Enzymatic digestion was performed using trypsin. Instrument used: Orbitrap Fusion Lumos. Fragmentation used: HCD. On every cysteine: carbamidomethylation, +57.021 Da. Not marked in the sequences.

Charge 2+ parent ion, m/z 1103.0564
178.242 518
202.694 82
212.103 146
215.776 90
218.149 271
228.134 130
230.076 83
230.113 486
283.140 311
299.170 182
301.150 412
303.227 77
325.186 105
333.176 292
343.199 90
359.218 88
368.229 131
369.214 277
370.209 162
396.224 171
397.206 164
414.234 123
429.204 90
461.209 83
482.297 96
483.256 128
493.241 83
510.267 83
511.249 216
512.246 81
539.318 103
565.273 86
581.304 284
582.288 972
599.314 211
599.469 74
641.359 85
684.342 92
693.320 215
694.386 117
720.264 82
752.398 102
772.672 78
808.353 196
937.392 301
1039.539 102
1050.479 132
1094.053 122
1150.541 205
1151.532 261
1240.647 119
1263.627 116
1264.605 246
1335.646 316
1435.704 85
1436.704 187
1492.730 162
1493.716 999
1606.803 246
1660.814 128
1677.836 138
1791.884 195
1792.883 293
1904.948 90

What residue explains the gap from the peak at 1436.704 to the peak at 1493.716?
gap=57.012; residue=glycine (G); residue mass=57.021

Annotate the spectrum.
218.149: y2
333.176: y3
693.320: y6
808.353: y7
937.392: y8
1050.479: y9
1151.532: y10
1264.605: y11
1335.646: y12
1436.704: y13
1493.716: y14
1606.803: y15
1677.836: y16
1791.884: y17
1904.948: y18
230.113: b2
301.150: b3
414.234: b4
599.314: b6
1660.814: y16-NH3
212.103: b2-H2O
283.140: b3-H2O
396.224: b4-H2O
397.206: b4-NH3
510.267: b5-H2O
511.249: b5-NH3
581.304: b6-H2O
582.288: b6-NH3
694.386: b7-H2O
752.398: b8-NH3
1094.053: precursor-H2O^2+
228.134: internal-IN
299.170: internal-AIN
343.199: internal-AIGT
370.209: internal-AINA
1792.883: y17 13C

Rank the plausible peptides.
{"QTAINAIGTALTIEDCTVN(+0.98)AK": "almost certain"}

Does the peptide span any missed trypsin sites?
No.